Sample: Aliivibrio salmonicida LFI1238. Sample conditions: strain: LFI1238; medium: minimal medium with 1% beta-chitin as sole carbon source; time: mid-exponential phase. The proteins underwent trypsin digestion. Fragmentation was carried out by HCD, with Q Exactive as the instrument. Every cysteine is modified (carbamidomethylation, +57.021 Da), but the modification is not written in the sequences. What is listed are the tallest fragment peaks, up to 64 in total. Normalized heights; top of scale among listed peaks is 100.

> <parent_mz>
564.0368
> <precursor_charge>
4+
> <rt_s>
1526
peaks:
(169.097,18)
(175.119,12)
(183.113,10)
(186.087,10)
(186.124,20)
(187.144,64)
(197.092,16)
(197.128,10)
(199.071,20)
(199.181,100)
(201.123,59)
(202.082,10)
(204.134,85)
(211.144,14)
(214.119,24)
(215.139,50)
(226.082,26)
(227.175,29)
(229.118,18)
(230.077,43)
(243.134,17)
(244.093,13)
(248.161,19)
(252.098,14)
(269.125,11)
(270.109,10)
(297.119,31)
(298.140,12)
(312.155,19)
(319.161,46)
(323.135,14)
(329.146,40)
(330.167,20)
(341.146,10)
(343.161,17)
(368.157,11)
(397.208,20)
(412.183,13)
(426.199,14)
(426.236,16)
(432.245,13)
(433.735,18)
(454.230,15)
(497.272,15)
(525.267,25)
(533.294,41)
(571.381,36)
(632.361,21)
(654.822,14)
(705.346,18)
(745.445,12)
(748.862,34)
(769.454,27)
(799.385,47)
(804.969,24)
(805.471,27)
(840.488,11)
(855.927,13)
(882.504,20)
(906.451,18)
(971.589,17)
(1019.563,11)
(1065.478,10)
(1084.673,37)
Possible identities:
#1 VNDITLTSTCEHHLVTIDGK | 99%
Elemental formula: C95H157N27O34S; Precursor mass error: +3.3 ppm; Cleavages seen: 16 of 19; Source protein: GTP cyclohydrolase 1 (folE, B6EGN8); Residues: 100-119; Neutral mass: 2252.118 Da
Labelled peaks: 186.124 (a2), 197.092 (b2-NH3), 204.134 (y2), 214.119 (b2), 312.155 (int DIT-H2O), 319.161 (y3), 329.146 (b3), 330.167 (int DIT), 343.161 (int NDI), 432.245 (y4), 525.267 (b5-H2O), 533.294 (y5), 632.361 (y6), 654.822 (y11^2+), 705.346 (y12^2+), 745.445 (y7), 748.862 (y13^2+), 799.385 (y14^2+), 855.927 (y15^2+), 882.504 (y8), 906.451 (y16^2+), 1019.563 (y9)